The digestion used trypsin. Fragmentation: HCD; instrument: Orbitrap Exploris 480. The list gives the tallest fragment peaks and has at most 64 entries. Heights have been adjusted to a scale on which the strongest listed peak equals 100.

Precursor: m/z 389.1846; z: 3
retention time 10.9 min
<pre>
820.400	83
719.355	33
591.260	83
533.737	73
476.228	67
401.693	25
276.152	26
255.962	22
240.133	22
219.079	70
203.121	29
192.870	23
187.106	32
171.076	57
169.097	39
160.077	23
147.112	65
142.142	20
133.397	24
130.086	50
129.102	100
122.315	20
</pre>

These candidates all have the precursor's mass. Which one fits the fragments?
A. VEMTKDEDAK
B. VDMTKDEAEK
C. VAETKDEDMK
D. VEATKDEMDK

B = VDMTKDEAEK.

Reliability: confident
Matched peaks:
| m/z | ion |
|---|---|
| 129.102 | y1-H2O |
| 130.086 | y1-NH3 |
| 147.112 | y1 |
| 187.106 | a2 |
| 276.152 | y2 |
| 401.693 | y7-H2O++ |
| 476.228 | y4 |
| 533.737 | y9++ |
| 591.260 | y5 |
| 719.355 | y6 |
| 820.400 | y7 |